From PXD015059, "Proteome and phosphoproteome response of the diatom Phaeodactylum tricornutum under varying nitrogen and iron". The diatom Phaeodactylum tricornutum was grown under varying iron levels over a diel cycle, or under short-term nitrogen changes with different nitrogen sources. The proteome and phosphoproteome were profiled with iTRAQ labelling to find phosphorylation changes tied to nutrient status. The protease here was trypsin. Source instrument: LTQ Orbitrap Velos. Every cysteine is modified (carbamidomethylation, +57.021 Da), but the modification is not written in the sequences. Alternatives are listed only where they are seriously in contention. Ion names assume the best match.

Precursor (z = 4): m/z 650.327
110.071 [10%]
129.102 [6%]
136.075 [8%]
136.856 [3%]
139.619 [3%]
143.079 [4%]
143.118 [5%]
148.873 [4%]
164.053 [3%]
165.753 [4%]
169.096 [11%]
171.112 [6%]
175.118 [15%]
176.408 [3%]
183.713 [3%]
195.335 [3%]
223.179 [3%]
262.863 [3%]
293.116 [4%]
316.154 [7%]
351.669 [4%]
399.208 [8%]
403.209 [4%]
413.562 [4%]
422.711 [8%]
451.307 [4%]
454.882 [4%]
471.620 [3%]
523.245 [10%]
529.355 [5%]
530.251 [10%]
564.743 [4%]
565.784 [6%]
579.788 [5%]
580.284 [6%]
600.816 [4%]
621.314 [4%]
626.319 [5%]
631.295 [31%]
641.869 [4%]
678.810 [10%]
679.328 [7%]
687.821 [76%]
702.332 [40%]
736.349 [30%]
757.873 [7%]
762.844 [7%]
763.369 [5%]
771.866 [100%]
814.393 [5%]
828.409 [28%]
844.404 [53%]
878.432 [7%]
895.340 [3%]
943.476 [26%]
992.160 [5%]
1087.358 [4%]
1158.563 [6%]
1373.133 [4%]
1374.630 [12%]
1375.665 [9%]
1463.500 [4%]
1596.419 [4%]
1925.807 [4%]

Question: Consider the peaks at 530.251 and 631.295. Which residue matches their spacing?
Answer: Peak-to-peak difference 101.044; matches threonine (T), residue mass 101.048.

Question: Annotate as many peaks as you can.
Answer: y1 175.118, y3 399.208, y4 530.251, y5 631.295, y5++ 316.154, y6 702.332, y6++ 351.669, y8 844.404, y8++ 422.711, y9 943.476, b2 293.116, b8++ 523.245, b9 1158.563, b9++ 579.788, b11 1374.630, b11++ 687.821, b12++ 736.349, b13++ 771.866, b14++ 828.409, b11-H2O++ 678.810, internal AA 143.079, internal VA-CO 143.118, internal PA 169.096, internal VA 171.112, H immonium 110.071, Y immonium 136.075

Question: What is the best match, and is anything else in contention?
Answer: YELHHHVEITDPAIVAAATMSHR (near certain)

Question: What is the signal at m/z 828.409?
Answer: mz=828.409; ion=b14++; description=the first 14 residues (YELHHHVEITDPAI), charge 2+

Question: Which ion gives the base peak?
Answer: That peak, m/z 771.866, is b13++: the first 13 residues (YELHHHVEITDPA), charge 2+.

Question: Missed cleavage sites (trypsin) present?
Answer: Missed cleavages: none.